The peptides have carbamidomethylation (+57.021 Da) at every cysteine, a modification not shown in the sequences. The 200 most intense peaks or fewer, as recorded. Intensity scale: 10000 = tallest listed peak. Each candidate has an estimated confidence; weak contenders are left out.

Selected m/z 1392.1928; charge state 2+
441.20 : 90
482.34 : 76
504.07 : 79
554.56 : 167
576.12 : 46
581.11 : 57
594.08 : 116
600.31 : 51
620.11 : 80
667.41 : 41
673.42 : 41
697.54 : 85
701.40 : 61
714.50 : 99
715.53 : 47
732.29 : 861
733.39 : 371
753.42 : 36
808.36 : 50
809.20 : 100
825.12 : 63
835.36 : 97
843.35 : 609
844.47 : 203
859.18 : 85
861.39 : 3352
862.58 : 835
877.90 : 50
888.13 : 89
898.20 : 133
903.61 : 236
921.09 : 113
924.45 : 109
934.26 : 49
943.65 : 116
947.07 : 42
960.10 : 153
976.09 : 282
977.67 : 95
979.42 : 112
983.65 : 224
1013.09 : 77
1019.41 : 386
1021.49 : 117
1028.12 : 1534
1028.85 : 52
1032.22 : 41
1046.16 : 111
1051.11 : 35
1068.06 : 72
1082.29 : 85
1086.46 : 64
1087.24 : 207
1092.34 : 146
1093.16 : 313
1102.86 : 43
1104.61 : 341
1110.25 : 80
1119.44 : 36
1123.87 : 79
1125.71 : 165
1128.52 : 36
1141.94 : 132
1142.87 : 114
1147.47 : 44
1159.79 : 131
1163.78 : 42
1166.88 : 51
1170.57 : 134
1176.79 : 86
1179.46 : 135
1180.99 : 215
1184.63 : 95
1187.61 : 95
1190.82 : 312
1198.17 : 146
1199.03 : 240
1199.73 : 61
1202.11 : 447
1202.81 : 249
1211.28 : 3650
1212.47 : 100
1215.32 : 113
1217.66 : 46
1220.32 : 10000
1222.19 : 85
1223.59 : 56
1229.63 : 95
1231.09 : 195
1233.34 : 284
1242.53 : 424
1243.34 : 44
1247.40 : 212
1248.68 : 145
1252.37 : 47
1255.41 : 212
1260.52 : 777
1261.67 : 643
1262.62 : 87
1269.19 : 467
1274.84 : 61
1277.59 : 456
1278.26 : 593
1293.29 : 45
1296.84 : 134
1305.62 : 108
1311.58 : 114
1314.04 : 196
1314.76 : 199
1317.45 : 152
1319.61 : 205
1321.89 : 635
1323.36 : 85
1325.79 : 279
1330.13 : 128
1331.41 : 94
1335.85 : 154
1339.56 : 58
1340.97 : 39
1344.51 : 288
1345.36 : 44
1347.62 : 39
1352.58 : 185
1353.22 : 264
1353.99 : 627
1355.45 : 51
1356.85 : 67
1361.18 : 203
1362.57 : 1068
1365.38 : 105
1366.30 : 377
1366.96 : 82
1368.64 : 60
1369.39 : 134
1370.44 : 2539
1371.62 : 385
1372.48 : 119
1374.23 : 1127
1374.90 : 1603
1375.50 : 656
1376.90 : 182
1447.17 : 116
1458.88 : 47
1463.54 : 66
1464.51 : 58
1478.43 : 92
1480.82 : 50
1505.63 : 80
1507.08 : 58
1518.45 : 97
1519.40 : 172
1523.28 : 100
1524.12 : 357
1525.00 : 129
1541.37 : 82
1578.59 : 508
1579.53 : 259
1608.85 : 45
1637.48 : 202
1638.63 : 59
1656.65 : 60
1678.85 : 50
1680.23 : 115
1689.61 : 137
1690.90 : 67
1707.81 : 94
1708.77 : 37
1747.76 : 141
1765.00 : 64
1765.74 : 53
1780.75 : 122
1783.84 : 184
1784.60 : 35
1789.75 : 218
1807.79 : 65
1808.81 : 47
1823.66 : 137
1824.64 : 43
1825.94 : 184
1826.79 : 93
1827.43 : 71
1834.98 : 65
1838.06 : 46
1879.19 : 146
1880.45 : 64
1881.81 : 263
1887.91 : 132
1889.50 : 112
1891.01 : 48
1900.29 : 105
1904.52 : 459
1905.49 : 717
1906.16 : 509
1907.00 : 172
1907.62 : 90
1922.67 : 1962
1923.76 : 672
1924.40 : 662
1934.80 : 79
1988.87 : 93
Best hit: TKDGVVEITGKHEERQDEHGYISR, high
PTMs: none | Theoretical neutral mass: 2782.3634 Da | Precursor error: +2.7 ppm | Matched intensity: 44% | Cleavages seen: 7 of 23 | Neutral mass: 2782.371 Da
Labelled peaks:
y6 732.29
y7 861.39
y9 1104.61
y10 1260.52
y17 2+ 1028.12
y21 2+ 1220.32
y22 2+ 1277.59
b17 1922.67
y7-H2O 843.35
y10-H2O 1242.53
y21-H2O 2+ 1211.28
b16-H2O 1789.75
y6 iso1 733.39
y7 iso1 862.58
y10-H2O iso1 1243.34
y10 iso1 1261.67

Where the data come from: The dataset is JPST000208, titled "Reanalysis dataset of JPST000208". The sample was taken from Homo sapiens. Experimental condition: material: cultured cells; health: colorectal cancer; mixed cell lines: SW480 (non-metastatic) and SW620 (metastatic). Proteins were digested with trypsin. Data were collected on LTQ Orbitrap Velos. Fragment tolerance: 0.5 m/z.